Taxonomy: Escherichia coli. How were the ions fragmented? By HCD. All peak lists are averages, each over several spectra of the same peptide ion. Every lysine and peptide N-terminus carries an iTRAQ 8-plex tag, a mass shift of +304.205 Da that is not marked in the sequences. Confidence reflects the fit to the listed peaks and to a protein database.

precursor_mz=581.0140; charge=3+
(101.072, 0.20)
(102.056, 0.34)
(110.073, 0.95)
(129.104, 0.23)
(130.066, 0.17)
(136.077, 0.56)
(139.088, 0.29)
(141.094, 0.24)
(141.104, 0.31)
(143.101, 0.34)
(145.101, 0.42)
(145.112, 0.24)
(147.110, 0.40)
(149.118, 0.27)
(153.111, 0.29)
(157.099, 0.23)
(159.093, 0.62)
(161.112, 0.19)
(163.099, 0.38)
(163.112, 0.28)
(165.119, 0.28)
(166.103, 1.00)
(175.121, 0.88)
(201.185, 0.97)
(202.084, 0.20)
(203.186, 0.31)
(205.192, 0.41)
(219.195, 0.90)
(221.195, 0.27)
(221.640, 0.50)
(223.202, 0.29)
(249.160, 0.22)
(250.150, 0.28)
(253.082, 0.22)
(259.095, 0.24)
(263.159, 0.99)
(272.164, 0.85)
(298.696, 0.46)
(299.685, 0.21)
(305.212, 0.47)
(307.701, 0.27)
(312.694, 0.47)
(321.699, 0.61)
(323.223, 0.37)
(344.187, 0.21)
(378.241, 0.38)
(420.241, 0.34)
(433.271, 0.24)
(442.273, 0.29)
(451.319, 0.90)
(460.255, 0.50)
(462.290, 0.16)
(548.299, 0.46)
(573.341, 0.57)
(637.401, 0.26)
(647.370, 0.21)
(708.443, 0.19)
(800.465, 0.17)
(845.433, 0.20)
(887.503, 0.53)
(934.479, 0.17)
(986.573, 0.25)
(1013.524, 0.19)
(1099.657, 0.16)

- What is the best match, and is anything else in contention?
  - HTVLVSNIIGVER (firm, 99%)

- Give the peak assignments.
  Imm-E = 102.056, Imm-H = 110.073, y(1) = 175.121, b(1)^2+ = 221.640, b(2)-H2O^2+ = 263.159, b(2)^2+ = 272.164, tag ion = 305.212, b(3)-H2O^2+ = 312.694, b(3)^2+ = 321.699, b(4)^2+ = 378.241, b(1) = 442.273, y(4) = 460.255, b(6)-H2O^2+ = 462.290, y(5) = 573.341, y(7) = 800.465, y(8) = 887.503, y(9) = 986.573, y(10) = 1099.657